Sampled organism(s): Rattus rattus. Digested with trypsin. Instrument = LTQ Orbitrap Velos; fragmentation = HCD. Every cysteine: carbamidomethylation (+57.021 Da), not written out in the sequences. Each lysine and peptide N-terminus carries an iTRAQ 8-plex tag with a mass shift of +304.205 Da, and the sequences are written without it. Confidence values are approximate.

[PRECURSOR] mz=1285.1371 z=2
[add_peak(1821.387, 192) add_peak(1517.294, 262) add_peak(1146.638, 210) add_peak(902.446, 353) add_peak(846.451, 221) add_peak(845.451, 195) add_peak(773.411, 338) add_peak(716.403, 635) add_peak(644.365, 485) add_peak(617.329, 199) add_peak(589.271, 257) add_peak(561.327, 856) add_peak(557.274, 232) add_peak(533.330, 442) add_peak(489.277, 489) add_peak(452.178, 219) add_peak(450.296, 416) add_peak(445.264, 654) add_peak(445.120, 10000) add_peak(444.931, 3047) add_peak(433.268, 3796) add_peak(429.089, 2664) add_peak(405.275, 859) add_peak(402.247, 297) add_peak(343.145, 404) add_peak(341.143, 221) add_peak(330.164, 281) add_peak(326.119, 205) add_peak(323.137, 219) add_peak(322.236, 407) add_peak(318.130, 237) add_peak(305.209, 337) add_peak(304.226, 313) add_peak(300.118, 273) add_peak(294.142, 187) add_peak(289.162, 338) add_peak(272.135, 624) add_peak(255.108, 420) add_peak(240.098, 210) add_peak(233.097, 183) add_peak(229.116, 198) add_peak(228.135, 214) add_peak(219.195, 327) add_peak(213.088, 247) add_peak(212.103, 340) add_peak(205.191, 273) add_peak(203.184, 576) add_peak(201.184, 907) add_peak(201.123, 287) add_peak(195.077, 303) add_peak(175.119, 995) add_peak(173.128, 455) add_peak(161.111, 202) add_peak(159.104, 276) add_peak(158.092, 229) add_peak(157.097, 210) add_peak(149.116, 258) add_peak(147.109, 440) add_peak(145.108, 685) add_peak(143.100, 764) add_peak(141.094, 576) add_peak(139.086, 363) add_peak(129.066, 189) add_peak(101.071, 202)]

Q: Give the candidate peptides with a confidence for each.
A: QQM(ox)EEQTVELSTEVQSLNR
Estimated probability: 99%
Alternative assignments: n/a

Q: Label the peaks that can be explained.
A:
101.071	Q immonium
158.092	y1-NH3
175.119	y1
272.135	y2-NH3
289.162	y2
300.118	STE-H2O internal
305.209	intact tag
318.130	STE internal
330.164	TVE internal
402.247	y3
405.275	a1
433.268	b1
489.277	y4
533.330	a2
561.327	b2
617.329	y5
644.365	b3-CH4SO
716.403	y6
773.411	b4-CH4SO
845.451	y7
902.446	b5-CH4SO
1146.638	y10

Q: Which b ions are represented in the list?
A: b1 and b2.

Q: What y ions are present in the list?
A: y1, y2, y3, y4, y5, y6, y7 and y10.